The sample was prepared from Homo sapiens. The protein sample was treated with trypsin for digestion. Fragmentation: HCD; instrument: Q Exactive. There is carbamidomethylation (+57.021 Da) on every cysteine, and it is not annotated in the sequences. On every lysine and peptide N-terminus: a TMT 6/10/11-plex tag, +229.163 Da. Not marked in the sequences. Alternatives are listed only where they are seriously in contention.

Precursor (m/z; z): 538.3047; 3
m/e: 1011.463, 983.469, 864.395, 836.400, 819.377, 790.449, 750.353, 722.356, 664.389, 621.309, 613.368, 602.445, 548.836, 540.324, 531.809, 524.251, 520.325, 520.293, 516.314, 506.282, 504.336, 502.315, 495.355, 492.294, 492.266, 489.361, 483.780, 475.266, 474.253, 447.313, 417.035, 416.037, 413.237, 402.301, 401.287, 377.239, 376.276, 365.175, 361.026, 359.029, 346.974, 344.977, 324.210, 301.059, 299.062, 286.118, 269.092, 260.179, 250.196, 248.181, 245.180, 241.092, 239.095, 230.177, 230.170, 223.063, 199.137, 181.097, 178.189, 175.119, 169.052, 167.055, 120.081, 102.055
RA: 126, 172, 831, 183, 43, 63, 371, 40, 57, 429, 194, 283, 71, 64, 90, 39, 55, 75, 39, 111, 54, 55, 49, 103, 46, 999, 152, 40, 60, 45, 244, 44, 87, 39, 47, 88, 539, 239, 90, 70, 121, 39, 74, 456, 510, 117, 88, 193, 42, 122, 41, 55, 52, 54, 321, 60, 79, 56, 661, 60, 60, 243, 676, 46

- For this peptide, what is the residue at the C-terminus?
  K, lysine.

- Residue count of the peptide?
  Its length is 9 residues.

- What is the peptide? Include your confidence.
  FEDENFILK
How sure: firm, 99%
Lower-ranked matches: none

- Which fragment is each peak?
  - y1, 376.276
- y2, 489.361
- y2²⁺, 245.180
- y3, 602.445
- b1, 377.239
- b2, 506.282
- b3, 621.309
- b4, 750.353
- b5, 864.395
- b6, 1011.463
- a4, 722.356
- a5, 836.400
- a6, 983.469
- immonium E, 102.055
- immonium F, 120.081
- tag ion, 230.170

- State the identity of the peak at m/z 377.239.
  The annotation at m/z 377.239 is b1, which stands for the first residue (F), charge 1+.

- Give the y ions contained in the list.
  y1, y2 and y3.

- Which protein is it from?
  Peptidyl-prolyl cis-trans isomerase A (PPIA, P62937), residues 83 to 91.